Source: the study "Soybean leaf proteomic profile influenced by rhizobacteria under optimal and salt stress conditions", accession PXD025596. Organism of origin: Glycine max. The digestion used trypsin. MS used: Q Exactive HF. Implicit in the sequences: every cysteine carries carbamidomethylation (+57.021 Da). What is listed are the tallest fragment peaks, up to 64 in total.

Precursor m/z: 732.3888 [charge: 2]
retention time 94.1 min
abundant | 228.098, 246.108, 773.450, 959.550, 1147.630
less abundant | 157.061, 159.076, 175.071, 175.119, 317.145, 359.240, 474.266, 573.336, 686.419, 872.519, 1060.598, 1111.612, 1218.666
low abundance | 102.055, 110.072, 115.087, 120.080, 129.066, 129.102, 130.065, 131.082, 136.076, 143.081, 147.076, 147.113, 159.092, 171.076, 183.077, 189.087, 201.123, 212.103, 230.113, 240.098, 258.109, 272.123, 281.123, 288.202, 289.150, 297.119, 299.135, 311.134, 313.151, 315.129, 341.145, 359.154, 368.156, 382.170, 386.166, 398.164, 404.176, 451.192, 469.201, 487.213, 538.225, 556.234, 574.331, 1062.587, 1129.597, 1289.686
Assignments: 175.119 (y1), 288.202 (y2), 359.240 (y3), 474.266 (y4), 573.336 (y5), 686.419 (y6), 773.450 (y7), 872.519 (y8), 959.550 (y9), 1060.598 (y10), 1147.630 (y11), 1218.666 (y12), 175.071 (b2), 246.108 (b3), 317.145 (b4), 404.176 (b5), 157.061 (b2-H2O), 228.098 (b3-H2O), 299.135 (b4-H2O), 386.166 (b5-H2O), 487.213 (b6-H2O), 147.076 (a2), 289.150 (a4), 115.087 (internal AA-CO), 131.082 (internal SA-CO), 143.081 (internal AA), 159.076 (internal SA), 171.076 (internal ST-H2O), 189.087 (internal ST), 201.123 (internal SI), 212.103 (internal SAA-H2O), 230.113 (internal SAA)
Leading candidate: SSAASTSVSIVDAIR - very high
Chemical formula: C60H106N18O24
Mass error: +0.2 ppm
Bonds covered: 13 of 14
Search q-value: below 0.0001
Neutral mass: 1462.763 Da
Residues the ladder does not order: none